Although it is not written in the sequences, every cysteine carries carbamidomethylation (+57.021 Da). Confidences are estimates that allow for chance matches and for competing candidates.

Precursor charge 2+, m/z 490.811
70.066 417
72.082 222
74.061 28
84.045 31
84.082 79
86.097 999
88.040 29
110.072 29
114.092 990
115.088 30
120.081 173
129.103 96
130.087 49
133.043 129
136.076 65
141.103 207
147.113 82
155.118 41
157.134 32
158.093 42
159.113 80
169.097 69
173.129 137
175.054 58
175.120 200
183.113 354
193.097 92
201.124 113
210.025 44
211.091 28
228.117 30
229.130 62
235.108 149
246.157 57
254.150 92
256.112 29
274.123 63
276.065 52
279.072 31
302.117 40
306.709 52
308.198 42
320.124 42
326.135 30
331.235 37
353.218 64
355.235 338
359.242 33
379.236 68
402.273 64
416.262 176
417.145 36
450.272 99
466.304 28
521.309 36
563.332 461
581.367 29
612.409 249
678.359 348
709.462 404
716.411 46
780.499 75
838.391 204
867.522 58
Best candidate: LSAPPIAALK
Confidence: very high
Close rivals: none
Explained intensity: 49%
Bond coverage: 6 of 9
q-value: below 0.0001
Protein match: Cobalamin-independent methionine synthase MetE C-terminal/archaeal domain-containing protein (FUG_LOCUS114570, A0A2H3FLX8)
Species: Gibberella zeae
Observed mass: 979.607 Da
Order not fixed by the main ion series: L1-S2, P5-I6, A8-L9
Peaks accounted for: 86.097 imm. L/I | 70.066 imm. P | 709.462 y(7) | 183.113 b(2)-H2O | 355.235 y(7)²⁺ | 612.409 y(6) | 141.103 int AP-CO | 173.129 a(2) | 201.124 b(2) | 450.272 int PPIAA | 129.103 y(1)-H2O | 254.150 b(3)-H2O | 147.113 y(1) | 84.082 imm. K-NH3 | 780.499 y(8) | 169.097 int AP | 379.236 int APPI | 353.218 int PIAA | 402.273 y(4) | 306.709 y(6)²⁺ | 130.087 y(1)-NH3 | 308.198 int PPI | 331.235 y(3) | 466.304 int PIAAL

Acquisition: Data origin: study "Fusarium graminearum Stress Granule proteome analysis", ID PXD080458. Sample from Fusarium graminearum. Experimental condition: extract: stress granule-enriched fraction. Enzymatic digestion was performed using trypsin. The spectra were recorded on Q Exactive.